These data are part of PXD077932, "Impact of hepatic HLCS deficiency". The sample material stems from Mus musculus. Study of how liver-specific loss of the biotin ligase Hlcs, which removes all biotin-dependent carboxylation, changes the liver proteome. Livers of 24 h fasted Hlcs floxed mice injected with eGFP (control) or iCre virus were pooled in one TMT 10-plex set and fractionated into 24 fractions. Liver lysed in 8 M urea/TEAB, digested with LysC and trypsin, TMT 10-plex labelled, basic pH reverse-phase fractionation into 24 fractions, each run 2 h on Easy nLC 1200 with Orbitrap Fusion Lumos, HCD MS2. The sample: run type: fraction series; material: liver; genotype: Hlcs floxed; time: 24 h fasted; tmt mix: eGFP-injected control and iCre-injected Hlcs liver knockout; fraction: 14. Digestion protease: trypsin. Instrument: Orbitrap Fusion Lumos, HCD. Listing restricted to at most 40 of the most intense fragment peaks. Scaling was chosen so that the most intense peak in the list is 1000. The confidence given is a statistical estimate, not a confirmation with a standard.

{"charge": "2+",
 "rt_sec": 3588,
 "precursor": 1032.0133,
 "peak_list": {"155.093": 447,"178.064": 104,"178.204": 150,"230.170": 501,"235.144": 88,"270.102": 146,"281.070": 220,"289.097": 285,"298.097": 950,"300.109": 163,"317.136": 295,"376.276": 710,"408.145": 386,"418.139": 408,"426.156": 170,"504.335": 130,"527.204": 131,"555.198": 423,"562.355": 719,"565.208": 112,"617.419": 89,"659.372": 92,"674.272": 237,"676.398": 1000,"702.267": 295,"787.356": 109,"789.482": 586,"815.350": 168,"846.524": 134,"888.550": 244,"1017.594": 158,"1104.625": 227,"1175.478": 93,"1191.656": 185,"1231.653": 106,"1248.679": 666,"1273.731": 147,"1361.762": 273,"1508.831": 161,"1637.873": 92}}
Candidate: HC(+57.02)QEFLGSSEVINWK(+229.16)
Reliability: 99%
Elemental formula: C89[13C]4H140N23[15N]O27S
Error: -1.2 ppm
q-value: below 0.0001
Protein match: Glycine N-acyltransferase-like protein Keg1 (Keg1, Q9DCY0)
Protein's organism: Mus musculus
Observed mass: 2062.012 Da
Peak identities: 230.170 cleaved tag, 270.102 a(2), 289.097 int. C(+57.02)Q, 298.097 b(2), 376.276 y(1), 408.145 b(3)-H2O, 418.139 int. C(+57.02)QE, 426.156 b(3), 527.204 a(4), 555.198 b(4), 562.355 y(2), 565.208 int. C(+57.02)QEF, 659.372 y(3)-NH3, 674.272 a(5), 676.398 y(3), 702.267 b(5), 787.356 a(6), 789.482 y(4), 815.350 b(6), 888.550 y(5), 1017.594 y(6), 1104.625 y(7), 1175.478 b(10), 1191.656 y(8), 1231.653 y(9)-NH3, 1248.679 y(9), 1361.762 y(10), 1508.831 y(11), 1637.873 y(12)